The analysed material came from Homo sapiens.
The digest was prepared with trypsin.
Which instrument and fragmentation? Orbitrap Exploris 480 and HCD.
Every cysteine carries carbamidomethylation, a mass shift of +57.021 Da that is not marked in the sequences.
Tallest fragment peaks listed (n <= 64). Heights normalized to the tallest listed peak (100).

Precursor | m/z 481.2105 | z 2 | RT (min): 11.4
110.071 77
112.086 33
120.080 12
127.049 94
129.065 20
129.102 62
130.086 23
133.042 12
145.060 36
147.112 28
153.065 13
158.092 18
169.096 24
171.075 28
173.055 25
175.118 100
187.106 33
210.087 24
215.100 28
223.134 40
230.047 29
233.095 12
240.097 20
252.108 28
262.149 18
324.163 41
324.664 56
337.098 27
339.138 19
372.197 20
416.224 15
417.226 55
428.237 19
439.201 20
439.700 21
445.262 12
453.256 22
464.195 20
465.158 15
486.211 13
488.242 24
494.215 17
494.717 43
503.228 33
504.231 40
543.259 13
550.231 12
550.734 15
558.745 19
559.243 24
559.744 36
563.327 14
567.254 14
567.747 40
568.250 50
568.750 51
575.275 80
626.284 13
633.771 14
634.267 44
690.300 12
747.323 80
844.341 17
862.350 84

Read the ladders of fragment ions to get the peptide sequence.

The precursor sits at m/z 481.2105 with charge 2+, so the neutral mass is 960.406 Da.

The y series is read from the C-terminus and starts from water plus a proton (19.018):
y1 175.118: +156.100 = R
y2 262.149: +87.031 = S
y4 488.242: +226.093 = possibly E + P
y5 575.275: +87.033 = S
y6 690.300: +115.025 = D
y7 747.323: +57.023 = G
y8 862.350: +115.027 = D
Gap from the last y ion to MH+: 99.06 = V

Combined: VDGDS[226.093 Da]SR. These steps give only the mass of each gap.

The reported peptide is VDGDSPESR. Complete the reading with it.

Gap 226.093 -> PE (226.095)
The peptide's calculated mass is 960.415 Da.

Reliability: almost certain, 99%
Matched peaks:
* 112.086 = imm(R-NH3)
* 158.092 = y1-NH3
* 175.118 = y1
* 187.106 = a2
* 215.100 = b2
* 262.149 = y2
* 488.242 = y4
* 575.275 = y5
* 690.300 = y6
* 747.323 = y7
* 844.341 = y8-H2O
* 862.350 = y8